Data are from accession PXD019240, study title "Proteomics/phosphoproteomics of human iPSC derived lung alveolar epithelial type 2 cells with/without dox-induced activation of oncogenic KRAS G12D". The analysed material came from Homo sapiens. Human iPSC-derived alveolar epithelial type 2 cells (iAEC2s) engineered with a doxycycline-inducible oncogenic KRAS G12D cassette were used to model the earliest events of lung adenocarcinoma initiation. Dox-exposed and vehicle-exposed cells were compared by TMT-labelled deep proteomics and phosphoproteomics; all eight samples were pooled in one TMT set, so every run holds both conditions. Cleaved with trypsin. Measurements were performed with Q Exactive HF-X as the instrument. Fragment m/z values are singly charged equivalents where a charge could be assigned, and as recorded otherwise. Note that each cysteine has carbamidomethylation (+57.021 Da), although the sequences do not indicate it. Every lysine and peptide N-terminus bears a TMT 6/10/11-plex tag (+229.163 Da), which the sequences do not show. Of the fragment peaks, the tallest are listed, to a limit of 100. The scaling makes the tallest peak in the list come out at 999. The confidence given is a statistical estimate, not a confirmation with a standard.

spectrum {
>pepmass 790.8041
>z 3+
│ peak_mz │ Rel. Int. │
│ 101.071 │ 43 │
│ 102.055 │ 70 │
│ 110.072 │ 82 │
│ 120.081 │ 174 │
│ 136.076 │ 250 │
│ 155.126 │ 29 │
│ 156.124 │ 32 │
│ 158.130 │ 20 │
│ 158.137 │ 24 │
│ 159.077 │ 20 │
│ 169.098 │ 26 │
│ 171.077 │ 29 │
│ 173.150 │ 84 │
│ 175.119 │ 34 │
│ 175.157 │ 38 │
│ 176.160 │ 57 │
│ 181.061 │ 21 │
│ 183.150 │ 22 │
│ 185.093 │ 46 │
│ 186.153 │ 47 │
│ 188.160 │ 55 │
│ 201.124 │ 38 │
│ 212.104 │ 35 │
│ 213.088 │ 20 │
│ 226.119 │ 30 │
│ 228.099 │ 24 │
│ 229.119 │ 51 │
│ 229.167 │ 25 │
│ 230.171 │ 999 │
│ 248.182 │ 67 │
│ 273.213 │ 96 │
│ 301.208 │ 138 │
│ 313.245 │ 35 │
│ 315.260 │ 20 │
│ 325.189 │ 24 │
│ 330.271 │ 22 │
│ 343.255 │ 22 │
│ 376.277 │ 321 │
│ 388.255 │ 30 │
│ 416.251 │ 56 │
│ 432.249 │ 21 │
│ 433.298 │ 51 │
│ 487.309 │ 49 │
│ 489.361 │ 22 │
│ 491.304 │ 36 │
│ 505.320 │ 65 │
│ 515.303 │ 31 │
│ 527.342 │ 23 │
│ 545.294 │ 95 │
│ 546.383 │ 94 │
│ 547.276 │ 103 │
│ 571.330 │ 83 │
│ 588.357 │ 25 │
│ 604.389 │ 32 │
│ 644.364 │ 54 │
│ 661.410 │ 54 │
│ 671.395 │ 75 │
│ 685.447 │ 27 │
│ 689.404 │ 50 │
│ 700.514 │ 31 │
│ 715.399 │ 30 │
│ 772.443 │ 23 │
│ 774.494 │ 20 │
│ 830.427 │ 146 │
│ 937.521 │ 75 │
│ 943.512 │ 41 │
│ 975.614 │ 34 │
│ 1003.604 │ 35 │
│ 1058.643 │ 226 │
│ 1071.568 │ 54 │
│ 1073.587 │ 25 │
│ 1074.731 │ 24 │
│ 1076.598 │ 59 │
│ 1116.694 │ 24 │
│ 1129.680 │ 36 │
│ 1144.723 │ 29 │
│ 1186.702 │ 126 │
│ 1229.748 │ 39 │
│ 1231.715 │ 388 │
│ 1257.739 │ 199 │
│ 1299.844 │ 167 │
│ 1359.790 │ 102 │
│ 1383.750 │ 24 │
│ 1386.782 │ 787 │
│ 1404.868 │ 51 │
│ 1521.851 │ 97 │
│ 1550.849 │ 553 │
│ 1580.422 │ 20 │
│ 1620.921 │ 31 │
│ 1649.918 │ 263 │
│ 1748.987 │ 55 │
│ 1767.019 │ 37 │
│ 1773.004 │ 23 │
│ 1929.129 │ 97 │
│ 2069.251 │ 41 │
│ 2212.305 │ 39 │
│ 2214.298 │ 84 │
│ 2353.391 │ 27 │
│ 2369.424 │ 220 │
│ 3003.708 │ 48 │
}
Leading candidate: WEVADLQPQLKIDK (high)
Theoretical neutral mass: 2369.3927 Da; Matched intensity: 26%; Backbone bonds with an ion: 11 of 13; Protein: Cytochrome b-c1 complex subunit 2, mitochondrial (UQCRC2, P22695); Location: 149-162; Neutral mass: 2369.390 Da
Labelled peaks:
101.071 immonium Q
102.055 immonium E
230.171 intact tag
376.277 y1
388.255 a1
416.251 b1
491.304 y2
545.294 b2
604.389 y3
644.364 b3
715.399 b4
830.427 b5
943.512 b6
1071.568 b7
1074.731 y5
1299.844 y7
1767.019 b11